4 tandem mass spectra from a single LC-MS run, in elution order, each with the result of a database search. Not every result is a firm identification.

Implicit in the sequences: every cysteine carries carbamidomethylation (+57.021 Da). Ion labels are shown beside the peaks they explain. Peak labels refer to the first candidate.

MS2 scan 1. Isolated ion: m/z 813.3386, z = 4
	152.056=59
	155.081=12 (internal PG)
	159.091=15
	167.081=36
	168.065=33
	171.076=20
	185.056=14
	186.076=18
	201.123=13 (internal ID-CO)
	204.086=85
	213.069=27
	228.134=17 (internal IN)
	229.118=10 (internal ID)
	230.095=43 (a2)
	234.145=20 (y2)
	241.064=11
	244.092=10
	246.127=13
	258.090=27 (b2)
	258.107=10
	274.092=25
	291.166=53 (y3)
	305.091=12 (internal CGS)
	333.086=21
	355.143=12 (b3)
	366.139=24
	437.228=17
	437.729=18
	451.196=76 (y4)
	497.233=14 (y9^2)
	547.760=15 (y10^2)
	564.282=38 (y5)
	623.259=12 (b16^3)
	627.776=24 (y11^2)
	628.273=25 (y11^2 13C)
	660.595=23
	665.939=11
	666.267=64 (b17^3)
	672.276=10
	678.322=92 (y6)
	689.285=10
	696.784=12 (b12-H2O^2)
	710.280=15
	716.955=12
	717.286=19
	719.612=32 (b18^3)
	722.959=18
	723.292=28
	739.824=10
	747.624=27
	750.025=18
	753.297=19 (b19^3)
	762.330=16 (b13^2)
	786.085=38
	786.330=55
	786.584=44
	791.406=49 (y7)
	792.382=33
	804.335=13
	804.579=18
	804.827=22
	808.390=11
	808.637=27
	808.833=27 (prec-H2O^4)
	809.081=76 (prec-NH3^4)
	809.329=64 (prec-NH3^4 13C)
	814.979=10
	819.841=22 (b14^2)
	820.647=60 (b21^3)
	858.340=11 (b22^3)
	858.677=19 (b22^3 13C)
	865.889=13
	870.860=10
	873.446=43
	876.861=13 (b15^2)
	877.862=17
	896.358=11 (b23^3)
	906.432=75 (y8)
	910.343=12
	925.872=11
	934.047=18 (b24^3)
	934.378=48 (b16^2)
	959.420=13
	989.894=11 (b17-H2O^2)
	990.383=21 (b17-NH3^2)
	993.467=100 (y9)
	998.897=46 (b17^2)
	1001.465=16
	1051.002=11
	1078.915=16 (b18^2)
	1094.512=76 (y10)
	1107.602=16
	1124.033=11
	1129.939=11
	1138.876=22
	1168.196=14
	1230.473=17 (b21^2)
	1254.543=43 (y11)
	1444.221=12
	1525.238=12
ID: CPPGFTQHHTSCIDNN[+0.9840]ECTSDINLCGSK
Confidence in the match: 80%
Could also be: CPPGFTQHHTSCIDN[+0.9840]NECTSDINLCGSK (confidence 20%)
Same sequence; the site is what is uncertain.

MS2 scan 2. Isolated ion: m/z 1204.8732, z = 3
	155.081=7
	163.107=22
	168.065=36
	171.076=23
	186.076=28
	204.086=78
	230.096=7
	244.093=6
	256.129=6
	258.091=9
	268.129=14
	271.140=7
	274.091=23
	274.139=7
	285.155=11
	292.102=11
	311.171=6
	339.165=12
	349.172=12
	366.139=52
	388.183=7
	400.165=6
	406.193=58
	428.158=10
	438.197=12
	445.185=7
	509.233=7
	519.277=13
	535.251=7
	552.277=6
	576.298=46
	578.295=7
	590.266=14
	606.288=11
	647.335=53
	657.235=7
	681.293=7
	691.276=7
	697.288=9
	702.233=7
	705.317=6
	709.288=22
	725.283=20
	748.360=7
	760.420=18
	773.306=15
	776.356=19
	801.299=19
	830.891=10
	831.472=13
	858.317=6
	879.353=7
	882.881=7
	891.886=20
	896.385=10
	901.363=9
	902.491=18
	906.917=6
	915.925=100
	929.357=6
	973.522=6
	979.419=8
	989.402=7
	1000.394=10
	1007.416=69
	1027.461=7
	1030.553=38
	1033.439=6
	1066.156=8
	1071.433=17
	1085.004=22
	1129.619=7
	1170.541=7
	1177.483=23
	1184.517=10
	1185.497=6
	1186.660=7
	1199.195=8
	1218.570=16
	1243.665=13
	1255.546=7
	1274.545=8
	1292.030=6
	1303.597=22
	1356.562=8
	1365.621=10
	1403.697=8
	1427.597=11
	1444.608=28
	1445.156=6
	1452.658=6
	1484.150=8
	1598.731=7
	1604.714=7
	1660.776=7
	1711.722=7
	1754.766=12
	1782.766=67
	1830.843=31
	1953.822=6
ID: no reliable match

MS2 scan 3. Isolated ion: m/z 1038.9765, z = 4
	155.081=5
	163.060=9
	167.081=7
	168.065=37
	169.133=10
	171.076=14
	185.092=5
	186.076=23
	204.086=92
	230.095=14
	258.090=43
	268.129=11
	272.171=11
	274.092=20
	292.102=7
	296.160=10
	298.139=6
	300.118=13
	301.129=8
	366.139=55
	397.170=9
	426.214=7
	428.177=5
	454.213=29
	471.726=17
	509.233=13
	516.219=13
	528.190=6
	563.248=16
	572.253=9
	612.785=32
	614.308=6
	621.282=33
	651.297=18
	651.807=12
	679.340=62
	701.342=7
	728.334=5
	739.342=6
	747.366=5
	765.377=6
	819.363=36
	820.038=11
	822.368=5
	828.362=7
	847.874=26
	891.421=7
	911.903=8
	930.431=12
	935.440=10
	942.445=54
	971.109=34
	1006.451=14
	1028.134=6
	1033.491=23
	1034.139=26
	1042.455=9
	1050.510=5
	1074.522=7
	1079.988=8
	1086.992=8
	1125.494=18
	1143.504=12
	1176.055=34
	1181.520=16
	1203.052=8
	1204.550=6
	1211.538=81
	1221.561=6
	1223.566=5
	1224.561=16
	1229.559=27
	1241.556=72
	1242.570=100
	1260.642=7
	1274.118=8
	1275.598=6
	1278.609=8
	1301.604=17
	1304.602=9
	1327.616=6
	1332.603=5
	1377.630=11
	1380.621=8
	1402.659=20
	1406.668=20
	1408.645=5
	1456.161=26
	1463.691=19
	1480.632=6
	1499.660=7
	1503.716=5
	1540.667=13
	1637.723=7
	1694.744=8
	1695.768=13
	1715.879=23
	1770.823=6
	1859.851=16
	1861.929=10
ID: unidentified

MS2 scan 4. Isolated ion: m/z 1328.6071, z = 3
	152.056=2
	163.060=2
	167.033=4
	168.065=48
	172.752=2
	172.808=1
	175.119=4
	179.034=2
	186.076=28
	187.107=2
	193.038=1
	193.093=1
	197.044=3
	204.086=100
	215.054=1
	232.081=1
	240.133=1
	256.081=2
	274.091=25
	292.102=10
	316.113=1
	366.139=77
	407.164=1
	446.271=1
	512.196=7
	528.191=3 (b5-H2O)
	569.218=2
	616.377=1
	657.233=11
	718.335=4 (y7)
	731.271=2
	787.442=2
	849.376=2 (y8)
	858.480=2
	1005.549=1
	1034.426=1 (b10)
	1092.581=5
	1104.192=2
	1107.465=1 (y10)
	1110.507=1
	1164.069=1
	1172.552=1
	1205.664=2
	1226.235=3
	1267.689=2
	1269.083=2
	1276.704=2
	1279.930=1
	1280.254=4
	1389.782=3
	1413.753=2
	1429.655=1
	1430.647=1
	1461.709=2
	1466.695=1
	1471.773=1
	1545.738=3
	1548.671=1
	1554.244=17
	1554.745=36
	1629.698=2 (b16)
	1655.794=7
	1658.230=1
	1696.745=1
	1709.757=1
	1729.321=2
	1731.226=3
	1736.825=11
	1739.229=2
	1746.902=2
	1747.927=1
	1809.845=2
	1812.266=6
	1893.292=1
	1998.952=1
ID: NQMGDSNISSP[+15.9949]GLQPSTQLSNLGSTETLEEMPSGSQDK with an M+3 precursor
Confidence in the match: 45%
Could also be: NQMGDSNISSPGLQP[+15.9949]STQLSNLGSTETLEEMPSGSQDK with an M+3 precursor (confidence 10%); something else (confidence 45%)
Same sequence; the site is what is uncertain.

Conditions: Proteolysis was carried out with trypsin. How were the ions fragmented? By HCD.